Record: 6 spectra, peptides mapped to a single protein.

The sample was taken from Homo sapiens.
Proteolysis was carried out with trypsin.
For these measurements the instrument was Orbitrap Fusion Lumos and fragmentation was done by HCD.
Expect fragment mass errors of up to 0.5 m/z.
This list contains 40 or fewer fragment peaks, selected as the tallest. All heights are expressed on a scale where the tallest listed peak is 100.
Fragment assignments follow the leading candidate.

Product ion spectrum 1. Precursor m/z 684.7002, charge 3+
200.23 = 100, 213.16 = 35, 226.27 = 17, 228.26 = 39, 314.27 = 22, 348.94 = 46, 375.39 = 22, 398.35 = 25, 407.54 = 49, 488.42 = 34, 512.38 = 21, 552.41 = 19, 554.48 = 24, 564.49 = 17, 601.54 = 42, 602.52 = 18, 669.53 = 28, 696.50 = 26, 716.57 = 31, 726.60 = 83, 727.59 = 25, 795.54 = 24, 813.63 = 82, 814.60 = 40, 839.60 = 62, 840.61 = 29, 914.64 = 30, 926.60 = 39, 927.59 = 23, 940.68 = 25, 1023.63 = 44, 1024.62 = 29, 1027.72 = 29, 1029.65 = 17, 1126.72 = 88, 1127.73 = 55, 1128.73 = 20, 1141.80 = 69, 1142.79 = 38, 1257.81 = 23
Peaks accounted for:
375.39	y3 +LSR
488.42	y4 +L
601.54	y5 +I
716.57	y6 +D
813.63	y7 +P
407.54	y7²⁺
914.64	y8 +T
1029.65	y9 +D
1126.72	y10 +P
1257.81	y11 +M
696.50	b6
348.94	b6²⁺
398.35	b7²⁺ +V
926.60	b8 +M
1023.63	b9 +P
512.38	b9²⁺
726.60	b13²⁺
839.60	b15²⁺ +IL
226.27	b2-H2O
795.54	b7 or y7-H2O
602.52	y5 iso1
814.60	y7 iso1
927.59	b8 iso1
1024.62	b9 iso1
1127.73	y10 iso1
Peptide call: DKTTIHVMPDTPDILLSR [0.99]

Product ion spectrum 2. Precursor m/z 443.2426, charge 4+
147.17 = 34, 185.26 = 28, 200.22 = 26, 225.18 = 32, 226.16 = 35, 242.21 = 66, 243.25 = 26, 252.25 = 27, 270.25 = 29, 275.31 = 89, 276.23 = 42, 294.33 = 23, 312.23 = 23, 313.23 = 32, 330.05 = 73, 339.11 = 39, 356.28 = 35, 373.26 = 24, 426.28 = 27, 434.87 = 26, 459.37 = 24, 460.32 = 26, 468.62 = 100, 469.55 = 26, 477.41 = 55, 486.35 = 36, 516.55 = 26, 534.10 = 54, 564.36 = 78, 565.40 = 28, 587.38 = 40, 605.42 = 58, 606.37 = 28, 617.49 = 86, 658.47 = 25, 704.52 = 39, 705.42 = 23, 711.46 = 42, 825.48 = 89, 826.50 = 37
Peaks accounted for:
147.17	y1 +K
275.31	y2 +K
564.36	y5 +SSD
711.46	y6 +F
825.48	y7 +N
534.10	y9²⁺ +LQ
605.42	b5
704.52	b6 +V
373.26	y3-NH3
459.37	y4-H2O
460.32	y4-NH3
486.35	b4-H2O
587.38	b5-H2O
356.28	y9³⁺ or y6²⁺
477.41	y4 or y8²⁺
565.40	y5 iso1
606.37	b5 iso1
705.42	b6 iso1
826.50	y7 iso1
Peptide call: FKLDTVLQNFSSDKK [0.99]

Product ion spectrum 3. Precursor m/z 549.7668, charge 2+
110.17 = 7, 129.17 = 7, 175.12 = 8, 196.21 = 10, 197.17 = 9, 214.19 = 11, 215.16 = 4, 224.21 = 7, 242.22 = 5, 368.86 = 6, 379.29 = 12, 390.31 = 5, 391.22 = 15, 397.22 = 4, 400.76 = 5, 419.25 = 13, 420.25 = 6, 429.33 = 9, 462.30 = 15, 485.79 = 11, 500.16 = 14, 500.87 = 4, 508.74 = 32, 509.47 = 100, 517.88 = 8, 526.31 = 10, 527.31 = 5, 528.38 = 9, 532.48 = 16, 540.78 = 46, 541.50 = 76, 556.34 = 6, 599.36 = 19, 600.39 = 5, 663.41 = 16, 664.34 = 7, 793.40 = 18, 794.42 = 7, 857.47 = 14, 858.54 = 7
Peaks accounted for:
175.12	y1 +R
379.29	y3 +GF
526.31	y4 +M(ox)
663.41	y5 +H
400.76	y6²⁺ +H
857.47	y7 +G
429.33	y7²⁺
485.79	y8²⁺ +L
242.22	b2 +QL
224.21	b2-H2O
419.25	b4-NH3
556.34	b5-NH3
214.19	a2
540.78	precursor-H2O²⁺
110.17	immonium H
527.31	y4 iso1
664.34	y5 iso1
858.54	y7 iso1
Peptide call: QLGHHM(ox)GFR [0.99]

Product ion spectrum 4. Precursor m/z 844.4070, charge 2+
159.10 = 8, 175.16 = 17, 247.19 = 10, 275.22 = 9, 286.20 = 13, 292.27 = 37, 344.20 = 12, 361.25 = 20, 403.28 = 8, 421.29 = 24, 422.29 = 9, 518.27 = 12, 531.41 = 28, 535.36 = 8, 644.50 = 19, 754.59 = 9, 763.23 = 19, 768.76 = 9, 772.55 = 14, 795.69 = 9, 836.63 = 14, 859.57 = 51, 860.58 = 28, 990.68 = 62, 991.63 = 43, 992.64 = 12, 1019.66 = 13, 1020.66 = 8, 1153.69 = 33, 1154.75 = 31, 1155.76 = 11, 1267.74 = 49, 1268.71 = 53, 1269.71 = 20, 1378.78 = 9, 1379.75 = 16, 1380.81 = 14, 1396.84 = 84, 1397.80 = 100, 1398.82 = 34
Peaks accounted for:
175.16	y1 +R
361.25	y2 +W
531.41	y4 +GI
644.50	y5 +L
772.55	y6 +Q
859.57	y7 +S
990.68	y8 +M
1153.69	y9 +Y
1267.74	y10 +N
1396.84	y11 +E
763.23	y12²⁺ +K
292.27	b2 +YK
421.29	b3 +E
535.36	b4 +N
344.20	y2-NH3
1378.78	y11-H2O
1379.75	y11-NH3
275.22	b2-NH3
403.28	b3-H2O
518.27	b4-NH3
159.10	immonium W
422.29	b3 iso1
860.58	y7 iso1
991.63	y8 iso1
1380.81	y11-NH3 iso1
Peptide call: YKENYMSQLGIWR [0.90]

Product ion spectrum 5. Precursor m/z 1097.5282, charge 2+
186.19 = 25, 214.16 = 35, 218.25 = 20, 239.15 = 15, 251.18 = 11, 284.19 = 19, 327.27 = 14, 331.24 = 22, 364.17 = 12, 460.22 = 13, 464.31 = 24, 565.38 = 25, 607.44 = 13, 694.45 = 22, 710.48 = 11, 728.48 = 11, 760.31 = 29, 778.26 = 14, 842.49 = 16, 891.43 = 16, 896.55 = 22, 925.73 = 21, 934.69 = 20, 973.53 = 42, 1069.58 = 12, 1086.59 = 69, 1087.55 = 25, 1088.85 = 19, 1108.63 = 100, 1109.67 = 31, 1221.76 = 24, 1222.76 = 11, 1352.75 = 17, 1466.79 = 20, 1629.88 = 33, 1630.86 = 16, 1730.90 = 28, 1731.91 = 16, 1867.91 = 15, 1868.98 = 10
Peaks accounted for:
218.25	y2 +AK
331.24	y3 +L
460.22	y4 +E
607.44	y5 +F
694.45	y6 +S
896.55	y8 +AM
1108.63	y10 +PD
1221.76	y11 +L
1352.75	y12 +M
1466.79	y13 +N
1629.88	y14 +Y
1730.90	y15 +T
1867.91	y16 +H
934.69	y16²⁺
214.16	b2 +NV
327.27	b3 +I
464.31	b4 +H
565.38	b5 +T
728.48	b6 +Y
842.49	b7 +N
973.53	b8 +M
1086.59	b9 +L
925.73	y16-H2O²⁺
710.48	b6-H2O
1069.58	b9-NH3
186.19	a2
1088.85	precursor-H2O²⁺
1087.55	b9 iso1
1109.67	y10 iso1
1222.76	y11 iso1
1630.86	y14 iso1
1731.91	y15 iso1
1868.98	y16 iso1
Peptide call: NVIHTYNMLPDAMSFELAK [0.90]

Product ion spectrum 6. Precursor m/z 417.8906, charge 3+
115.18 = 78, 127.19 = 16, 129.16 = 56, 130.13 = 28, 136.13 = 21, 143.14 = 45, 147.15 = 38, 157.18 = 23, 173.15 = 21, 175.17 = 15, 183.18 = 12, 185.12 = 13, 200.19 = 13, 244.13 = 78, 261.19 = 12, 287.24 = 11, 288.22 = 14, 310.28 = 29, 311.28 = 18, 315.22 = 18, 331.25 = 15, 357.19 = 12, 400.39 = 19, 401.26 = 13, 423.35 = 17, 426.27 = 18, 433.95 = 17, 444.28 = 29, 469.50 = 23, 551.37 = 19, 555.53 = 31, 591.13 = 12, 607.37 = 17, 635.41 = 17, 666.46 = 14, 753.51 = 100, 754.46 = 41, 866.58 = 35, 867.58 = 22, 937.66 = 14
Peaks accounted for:
147.15	y1 +K
310.28	y2 +Y
423.35	y3 +L
551.37	y4 +K
666.46	y5 +D
753.51	y6 +S
866.58	y7 +L
433.95	y7²⁺
937.66	y8 +A
469.50	y8²⁺
555.53	y10²⁺ +GD
591.13	y11²⁺ +A
143.14	b2 +AA
200.19	b3 +G
315.22	b4 +D
129.16	y1-H2O
115.18	a2
287.24	a4
136.13	immonium Y
754.46	y6 iso1
867.58	y7 iso1
Peptide call: AAGDALSDKLYK [0.99]

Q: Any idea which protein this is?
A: Nebulin (NEB, P20929).